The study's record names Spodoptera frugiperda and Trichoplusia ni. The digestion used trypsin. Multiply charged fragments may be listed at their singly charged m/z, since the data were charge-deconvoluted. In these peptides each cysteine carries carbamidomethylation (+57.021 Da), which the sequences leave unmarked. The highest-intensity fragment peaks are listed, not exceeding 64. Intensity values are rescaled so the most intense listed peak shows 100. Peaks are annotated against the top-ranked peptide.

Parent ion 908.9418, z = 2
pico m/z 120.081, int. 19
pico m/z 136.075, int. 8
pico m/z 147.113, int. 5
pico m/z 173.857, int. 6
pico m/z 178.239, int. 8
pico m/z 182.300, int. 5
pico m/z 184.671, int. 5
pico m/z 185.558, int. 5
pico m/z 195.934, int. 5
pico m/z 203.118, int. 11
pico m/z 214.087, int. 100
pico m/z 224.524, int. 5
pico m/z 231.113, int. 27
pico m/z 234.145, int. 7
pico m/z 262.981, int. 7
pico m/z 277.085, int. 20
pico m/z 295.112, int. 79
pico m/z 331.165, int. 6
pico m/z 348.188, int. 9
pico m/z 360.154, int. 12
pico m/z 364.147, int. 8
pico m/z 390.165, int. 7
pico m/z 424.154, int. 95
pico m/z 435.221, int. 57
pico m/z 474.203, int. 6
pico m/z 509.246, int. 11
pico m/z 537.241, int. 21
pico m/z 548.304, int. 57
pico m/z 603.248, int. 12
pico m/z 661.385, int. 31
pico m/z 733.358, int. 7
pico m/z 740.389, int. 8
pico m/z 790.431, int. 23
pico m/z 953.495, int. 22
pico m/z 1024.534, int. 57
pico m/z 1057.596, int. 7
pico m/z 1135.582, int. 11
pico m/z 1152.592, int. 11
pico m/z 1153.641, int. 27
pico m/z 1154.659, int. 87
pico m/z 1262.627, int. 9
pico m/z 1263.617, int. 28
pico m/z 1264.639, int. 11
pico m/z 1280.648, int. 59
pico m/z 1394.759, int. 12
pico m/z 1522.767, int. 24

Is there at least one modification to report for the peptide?
Yes, it bears oxidation on M2.

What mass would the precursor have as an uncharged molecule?
1815.869 Da, where the mass equals 2 times (m/z − 1.00728).

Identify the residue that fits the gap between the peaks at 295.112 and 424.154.
Gap: 129.042 | Match: glutamate (E) | Residue mass: 129.043

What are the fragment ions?
147.113 [y_1 +K], 234.145 [y_2 +S], 348.188 [y_3 +N], 435.221 [y_4 +S], 548.304 [y_5 +L], 661.385 [y_6 +I], 790.431 [y_7 +E], 953.495 [y_8 +Y], 1024.534 [y_9 +A], 1152.592 [y_10 +Q], 1280.648 [y_11 +Q], 1522.767 [y_13 +EI], 295.112 [b_2 +FM(+15.99)], 424.154 [b_3 +E], 537.241 [b_4 +I], 331.165 [y_3-NH3], 1263.617 [y_11-NH3], 231.113 [b_2-CH4SO], 360.154 [b_3-CH4SO], 509.246 [a_4], 277.085 [int. M(+15.99)E], 120.081 [immonium F], 136.075 [immonium Y]

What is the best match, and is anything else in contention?
#1 FM(+15.99)EIQQAYEILSNSK, probability 99%